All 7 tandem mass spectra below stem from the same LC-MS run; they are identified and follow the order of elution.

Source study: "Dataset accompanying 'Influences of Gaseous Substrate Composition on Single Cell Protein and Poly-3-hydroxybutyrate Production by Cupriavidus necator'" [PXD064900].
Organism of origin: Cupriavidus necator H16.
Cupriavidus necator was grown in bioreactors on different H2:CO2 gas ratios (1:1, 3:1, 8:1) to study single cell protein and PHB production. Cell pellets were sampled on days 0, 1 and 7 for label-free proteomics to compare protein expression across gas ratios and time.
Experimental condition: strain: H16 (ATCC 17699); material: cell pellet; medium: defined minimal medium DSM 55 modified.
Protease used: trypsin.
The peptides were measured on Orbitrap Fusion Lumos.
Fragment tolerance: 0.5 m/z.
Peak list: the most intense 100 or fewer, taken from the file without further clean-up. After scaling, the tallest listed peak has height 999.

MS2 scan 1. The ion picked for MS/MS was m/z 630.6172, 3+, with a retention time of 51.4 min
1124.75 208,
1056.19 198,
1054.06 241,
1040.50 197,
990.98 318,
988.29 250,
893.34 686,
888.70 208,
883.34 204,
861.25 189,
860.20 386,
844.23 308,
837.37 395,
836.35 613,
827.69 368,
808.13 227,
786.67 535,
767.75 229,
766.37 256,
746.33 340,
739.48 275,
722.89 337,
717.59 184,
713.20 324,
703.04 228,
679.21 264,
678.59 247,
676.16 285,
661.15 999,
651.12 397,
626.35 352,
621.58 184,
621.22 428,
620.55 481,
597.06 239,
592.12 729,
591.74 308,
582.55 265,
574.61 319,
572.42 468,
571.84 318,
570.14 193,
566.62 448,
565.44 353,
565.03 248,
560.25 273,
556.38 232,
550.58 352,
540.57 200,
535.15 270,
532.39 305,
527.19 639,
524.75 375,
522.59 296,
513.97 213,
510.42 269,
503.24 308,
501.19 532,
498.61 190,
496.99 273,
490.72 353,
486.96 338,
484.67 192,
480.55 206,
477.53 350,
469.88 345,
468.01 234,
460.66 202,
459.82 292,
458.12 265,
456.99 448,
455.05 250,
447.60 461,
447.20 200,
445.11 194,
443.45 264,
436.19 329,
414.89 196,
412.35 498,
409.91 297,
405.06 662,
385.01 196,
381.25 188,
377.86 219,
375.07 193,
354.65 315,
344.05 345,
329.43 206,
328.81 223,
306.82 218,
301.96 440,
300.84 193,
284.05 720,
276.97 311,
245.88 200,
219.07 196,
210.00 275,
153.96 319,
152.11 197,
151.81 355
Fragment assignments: 284.05 (y2); 447.60 (y9^2); 524.75 (y15^3); 527.19 (y5); 535.15 (b5); 620.55 (y12^2); 626.35 (y6); 678.59 (y13^2); 703.04 (b7-H2O); 739.48 (y7); 786.67 (y15^2); 836.35 (y8); 837.37 (y8 isotope); 860.20 (y16^2); 888.70 (y17^2); 893.34 (y9); 1040.50 (y10); 1054.06 (b10)
Candidate sequences:
#1 NGM[+15.9949]ESDAEM[+15.9949]GPLVTAAHK, 99%
Mods: oxidation on M3 and oxidation on M9
Matched intensity: 23%
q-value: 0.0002
Precursor neutral mass: 1888.830 Da
Order not shown by the fragments: E4-S5, A7-E8, T14-A16, H17-K18

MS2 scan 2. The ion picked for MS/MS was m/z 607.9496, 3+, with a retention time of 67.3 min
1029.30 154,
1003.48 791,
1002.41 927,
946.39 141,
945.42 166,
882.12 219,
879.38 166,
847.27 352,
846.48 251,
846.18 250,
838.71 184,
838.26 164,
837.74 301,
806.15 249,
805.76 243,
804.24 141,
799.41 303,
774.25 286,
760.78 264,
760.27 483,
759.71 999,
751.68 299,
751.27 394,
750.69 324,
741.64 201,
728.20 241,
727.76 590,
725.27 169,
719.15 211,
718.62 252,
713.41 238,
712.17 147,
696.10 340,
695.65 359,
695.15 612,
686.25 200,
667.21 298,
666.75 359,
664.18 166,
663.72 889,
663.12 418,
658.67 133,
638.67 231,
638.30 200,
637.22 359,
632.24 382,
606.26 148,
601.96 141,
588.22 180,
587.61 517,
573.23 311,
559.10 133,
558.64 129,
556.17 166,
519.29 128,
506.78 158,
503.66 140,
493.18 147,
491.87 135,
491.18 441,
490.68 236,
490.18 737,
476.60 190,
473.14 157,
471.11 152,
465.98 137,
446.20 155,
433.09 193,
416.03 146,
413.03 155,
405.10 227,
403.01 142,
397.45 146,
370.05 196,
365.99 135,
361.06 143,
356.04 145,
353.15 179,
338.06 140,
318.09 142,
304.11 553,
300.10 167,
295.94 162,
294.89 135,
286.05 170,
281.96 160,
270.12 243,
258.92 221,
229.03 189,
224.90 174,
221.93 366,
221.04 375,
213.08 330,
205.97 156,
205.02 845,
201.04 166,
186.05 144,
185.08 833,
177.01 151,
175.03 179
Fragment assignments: 175.03 (y1); 177.01 (a2); 205.02 (b2); 229.03 (y2-NH3); 286.05 (b3-H2O); 304.11 (b3); 405.10 (a4); 433.09 (b4); 473.14 (y4-NH3 or b5-NH3); 490.18 (y4 or b5); 559.10 (y10^2 or y17^3); 587.61 (y11^2); 637.22 (y5); 666.75 (y13^2 or b14^2); 695.15 (y14^2); 759.71 (y15^2); 774.25 (y6); 837.74 (y17^2)
Candidate sequences:
#1 FGVEGGTGTGGQHM[+15.9949]PFAR, 99%
Mods: oxidation on M14
Matched intensity: 25%
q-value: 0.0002
Precursor neutral mass: 1820.827 Da
Order not shown by the fragments: G5-T7, G8-Q12, M14-A17

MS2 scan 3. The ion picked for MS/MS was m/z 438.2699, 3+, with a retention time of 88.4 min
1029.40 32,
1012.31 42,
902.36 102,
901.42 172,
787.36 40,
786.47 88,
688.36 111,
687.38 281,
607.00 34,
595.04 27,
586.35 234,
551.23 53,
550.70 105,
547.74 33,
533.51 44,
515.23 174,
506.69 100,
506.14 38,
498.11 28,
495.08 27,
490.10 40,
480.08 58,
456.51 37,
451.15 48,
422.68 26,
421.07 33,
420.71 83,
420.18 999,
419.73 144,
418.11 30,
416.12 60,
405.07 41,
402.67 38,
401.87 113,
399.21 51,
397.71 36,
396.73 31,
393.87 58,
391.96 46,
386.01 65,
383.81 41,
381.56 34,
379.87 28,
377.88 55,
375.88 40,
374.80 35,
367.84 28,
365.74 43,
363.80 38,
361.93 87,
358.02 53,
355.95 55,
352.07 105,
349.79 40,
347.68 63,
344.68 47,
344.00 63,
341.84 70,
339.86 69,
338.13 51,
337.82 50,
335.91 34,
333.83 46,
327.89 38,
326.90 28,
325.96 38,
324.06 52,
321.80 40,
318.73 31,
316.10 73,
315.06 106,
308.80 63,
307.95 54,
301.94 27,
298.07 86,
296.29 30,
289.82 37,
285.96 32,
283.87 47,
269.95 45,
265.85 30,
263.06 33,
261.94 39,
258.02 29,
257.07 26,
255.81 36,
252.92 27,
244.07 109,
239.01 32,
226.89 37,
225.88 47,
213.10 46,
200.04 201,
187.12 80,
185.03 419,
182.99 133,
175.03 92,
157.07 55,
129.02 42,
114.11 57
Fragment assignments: 157.07 (y1-H2O); 175.03 (y1); 185.03 (a2); 213.10 (b2); 506.69 (y9-NH3^2 or y9-H2O^2); 515.23 (y4 or y9^2); 550.70 (y10^2); 586.35 (y5); 687.38 (y6); 688.36 (y6 isotope); 786.47 (y7); 787.36 (y7 isotope); 901.42 (y8); 902.36 (y8 isotope)
Candidate sequences:
#1 VLAQDVTAVLKR, 99%
Mods: none
Matched intensity: 27%
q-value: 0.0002
Precursor neutral mass: 1311.788 Da
Order not shown by the fragments: V1-L2, A3-Q4, A8-K11

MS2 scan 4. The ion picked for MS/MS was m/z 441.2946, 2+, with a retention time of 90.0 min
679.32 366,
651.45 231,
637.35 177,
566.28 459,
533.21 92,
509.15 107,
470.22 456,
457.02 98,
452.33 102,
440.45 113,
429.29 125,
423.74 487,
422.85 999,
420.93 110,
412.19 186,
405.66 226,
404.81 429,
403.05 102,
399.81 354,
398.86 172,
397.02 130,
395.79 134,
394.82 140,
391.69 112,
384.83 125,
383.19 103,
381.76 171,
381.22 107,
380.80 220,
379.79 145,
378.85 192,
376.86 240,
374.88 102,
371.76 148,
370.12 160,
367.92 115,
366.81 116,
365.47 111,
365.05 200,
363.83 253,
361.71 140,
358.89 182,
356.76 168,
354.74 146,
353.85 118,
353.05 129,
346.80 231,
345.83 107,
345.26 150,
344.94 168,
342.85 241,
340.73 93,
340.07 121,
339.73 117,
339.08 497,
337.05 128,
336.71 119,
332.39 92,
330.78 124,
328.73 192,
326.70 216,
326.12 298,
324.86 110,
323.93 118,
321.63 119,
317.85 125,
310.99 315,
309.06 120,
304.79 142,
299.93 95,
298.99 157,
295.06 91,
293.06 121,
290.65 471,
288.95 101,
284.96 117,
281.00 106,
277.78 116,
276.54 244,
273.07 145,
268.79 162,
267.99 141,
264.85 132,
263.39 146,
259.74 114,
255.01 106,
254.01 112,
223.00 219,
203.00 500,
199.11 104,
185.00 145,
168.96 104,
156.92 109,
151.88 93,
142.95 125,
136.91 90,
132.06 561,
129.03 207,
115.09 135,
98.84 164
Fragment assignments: 132.06 (y1); 142.95 (a2); 203.00 (y2); 298.99 (b3); 412.19 (b4); 470.22 (y5); 509.15 (b5); 679.32 (b7)
Candidate sequences:
#1 IGKIPVAAL, 90%
Mods: none
Matched intensity: 13%
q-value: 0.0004
Precursor neutral mass: 880.575 Da
Order not shown by the fragments: I1-K3, V6-A7

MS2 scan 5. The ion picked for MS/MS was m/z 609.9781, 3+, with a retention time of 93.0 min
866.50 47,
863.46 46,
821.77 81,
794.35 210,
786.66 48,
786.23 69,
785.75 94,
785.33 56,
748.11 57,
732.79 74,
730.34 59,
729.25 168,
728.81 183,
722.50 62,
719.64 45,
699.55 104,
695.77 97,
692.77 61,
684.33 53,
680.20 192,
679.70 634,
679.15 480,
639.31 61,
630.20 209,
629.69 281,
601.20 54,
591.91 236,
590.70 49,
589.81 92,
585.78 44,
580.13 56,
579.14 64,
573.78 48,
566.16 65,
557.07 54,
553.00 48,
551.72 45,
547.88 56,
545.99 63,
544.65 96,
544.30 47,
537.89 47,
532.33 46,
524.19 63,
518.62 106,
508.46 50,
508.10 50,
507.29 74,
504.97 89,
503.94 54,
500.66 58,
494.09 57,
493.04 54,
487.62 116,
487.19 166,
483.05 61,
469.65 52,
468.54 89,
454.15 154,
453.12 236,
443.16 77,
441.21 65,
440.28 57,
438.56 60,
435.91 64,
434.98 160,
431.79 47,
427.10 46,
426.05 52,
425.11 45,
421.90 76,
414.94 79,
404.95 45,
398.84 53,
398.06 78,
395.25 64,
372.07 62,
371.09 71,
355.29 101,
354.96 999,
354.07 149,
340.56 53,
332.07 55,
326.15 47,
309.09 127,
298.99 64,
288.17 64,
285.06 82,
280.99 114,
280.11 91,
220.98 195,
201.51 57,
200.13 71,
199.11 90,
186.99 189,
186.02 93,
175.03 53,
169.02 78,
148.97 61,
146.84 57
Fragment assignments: 175.03 (y1); 186.99 (b2); 354.07 (b4-H2O); 453.12 (b5-H2O); 487.19 (y8^2); 544.65 (y9^2); 629.69 (y11^2); 679.70 (y12^2); 728.81 (y13^2); 821.77 (y15^2)
Candidate sequences:
#1 EGANVVVADLREEAAER, 99%
Mods: none
Matched intensity: 20%
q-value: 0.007
Precursor neutral mass: 1826.912 Da
Order not shown by the fragments: E1-G2, A3-N4, V7-A8, L10-E16

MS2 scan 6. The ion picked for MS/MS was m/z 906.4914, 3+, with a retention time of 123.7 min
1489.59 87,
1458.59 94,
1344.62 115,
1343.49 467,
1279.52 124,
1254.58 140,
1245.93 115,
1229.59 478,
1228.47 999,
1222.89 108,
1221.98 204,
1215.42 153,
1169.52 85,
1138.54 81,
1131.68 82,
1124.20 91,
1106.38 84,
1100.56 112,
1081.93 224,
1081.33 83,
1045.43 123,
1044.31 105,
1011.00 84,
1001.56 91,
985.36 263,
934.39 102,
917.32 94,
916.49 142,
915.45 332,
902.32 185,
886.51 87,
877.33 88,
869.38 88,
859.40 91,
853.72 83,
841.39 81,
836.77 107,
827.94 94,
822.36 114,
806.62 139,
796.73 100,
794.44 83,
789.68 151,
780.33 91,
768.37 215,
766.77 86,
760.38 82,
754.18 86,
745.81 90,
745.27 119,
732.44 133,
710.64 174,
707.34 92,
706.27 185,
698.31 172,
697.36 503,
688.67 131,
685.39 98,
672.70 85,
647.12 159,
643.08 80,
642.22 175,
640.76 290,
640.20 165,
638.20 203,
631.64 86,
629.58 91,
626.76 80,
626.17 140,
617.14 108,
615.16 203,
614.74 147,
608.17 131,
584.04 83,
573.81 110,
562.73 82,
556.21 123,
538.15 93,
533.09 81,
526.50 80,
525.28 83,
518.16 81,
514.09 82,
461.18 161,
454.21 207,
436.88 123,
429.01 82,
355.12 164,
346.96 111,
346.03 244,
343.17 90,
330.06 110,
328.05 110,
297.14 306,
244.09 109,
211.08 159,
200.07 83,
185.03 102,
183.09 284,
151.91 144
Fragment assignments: 183.09 (a2); 211.08 (b2); 244.09 (y2); 343.17 (y3); 538.15 (b5-H2O); 556.21 (b5); 614.74 (y12^2); 697.36 (y7); 698.31 (y7 isotope); 706.27 (b7-H2O); 707.34 (b7-H2O isotope); 745.27 (b14^2); 768.37 (y8); 915.45 (y9); 916.49 (y9 isotope); 1011.00 (b19^2); 1131.68 (y11); 1228.47 (y12); 1229.59 (y12 isotope); 1254.58 (y24^2); 1343.49 (y13); 1344.62 (y13 isotope)
Candidate sequences:
#1 PLPTM[+15.9949]PAKPAQLLDPSEFAPVSAVPK, 90%
Mods: oxidation on M5
Matched intensity: 35%
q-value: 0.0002
Precursor neutral mass: 2716.452 Da
Order not shown by the fragments: P1-L2, P3-M5, P6-L13, S16-E17, P20-A23, P25-K26

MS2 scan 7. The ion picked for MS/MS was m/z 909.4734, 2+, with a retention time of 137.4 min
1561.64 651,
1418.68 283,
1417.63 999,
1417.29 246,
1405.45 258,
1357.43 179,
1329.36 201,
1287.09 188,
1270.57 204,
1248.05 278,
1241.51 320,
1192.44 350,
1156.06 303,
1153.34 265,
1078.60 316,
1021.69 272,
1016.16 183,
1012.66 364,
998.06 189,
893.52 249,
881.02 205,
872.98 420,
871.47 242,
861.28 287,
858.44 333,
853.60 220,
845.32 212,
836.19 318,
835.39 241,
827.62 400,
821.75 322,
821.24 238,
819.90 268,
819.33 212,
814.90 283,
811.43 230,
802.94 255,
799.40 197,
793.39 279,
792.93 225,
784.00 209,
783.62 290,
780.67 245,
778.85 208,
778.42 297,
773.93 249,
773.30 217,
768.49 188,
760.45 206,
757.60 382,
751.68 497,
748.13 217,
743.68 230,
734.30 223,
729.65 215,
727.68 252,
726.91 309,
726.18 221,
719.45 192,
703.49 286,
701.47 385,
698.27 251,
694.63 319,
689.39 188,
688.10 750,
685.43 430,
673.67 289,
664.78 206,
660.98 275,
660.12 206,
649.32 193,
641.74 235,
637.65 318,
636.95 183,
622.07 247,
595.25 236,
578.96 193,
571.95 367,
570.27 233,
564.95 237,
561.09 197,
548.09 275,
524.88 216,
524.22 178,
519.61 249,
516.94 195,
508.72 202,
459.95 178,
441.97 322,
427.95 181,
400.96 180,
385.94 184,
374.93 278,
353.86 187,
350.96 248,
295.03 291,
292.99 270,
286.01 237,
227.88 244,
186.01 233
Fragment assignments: 286.01 (a4); 400.96 (b5 or y3); 660.98 (y11^2); 760.45 (y6-H2O); 778.42 (y6); 845.32 (y15^2); 881.02 (y16^2); 893.52 (y7); 1153.34 (b12); 1192.44 (y10); 1417.63 (y12); 1418.68 (y12 isotope); 1561.64 (y14)
Candidate sequences:
#1 GAQGSPQDLADLYTLIR, 90%
Mods: none
Matched intensity: 16%
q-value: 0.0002
Precursor neutral mass: 1816.932 Da
Order not shown by the fragments: G4-S5, D8-A10, Y13-R17